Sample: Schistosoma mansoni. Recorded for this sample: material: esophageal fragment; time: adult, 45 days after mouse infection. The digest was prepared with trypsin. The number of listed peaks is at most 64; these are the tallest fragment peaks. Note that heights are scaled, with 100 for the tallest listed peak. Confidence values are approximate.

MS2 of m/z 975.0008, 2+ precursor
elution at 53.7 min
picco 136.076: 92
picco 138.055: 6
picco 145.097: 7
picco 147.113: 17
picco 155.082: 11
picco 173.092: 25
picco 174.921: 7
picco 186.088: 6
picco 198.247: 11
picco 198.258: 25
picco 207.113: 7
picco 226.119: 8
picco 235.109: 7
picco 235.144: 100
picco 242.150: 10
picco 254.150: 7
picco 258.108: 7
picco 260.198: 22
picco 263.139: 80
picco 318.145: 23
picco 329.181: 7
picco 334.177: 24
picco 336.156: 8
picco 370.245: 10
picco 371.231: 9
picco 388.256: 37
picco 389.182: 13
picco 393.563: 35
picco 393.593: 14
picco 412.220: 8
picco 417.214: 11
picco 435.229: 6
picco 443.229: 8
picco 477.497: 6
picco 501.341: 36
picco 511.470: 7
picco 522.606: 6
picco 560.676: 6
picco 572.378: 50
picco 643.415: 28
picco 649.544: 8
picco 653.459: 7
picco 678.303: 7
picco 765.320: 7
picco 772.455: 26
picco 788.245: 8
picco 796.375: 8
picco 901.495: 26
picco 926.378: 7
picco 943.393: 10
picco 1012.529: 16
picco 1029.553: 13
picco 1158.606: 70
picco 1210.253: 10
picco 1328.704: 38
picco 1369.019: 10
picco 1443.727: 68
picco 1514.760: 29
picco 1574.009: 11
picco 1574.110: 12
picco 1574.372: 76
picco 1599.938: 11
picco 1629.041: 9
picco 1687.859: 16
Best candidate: VYATAN(+0.98)GIEQEEAAIQLK 0.99
Modified residues: deamidation on N6 | Elemental formula: C85H137N21O31 | Calculated mass: 1947.9789 Da | Error: +4.2 ppm | Share of listed intensity explained: 70% | Cleavages seen: 16 of 17 | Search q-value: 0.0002 | Residues whose order the peaks leave open: V1-Y2
Assignments: 136.076 is imm Y, 145.097 is int AT-CO, 147.113 is y1, 155.082 is int AT-H2O, 173.092 is int AT, 207.113 is int YA-CO, 235.109 is int YA, 235.144 is a2, 242.150 is int IQ, 258.108 is int EQ, 260.198 is y2, 263.139 is b2, 318.145 is int YAT-H2O, 334.177 is b3, 336.156 is int YAT, 370.245 is y3-H2O, 371.231 is y3-NH3, 388.256 is y3, 417.214 is b4-H2O, 435.229 is b4, 501.341 is y4, 572.378 is y5, 643.415 is y6, 678.303 is b7, 772.455 is y7, 901.495 is y8, 1012.529 is y9-NH3, 1029.553 is y9, 1158.606 is y10, 1328.704 is y12, 1443.727 is y13, 1514.760 is y14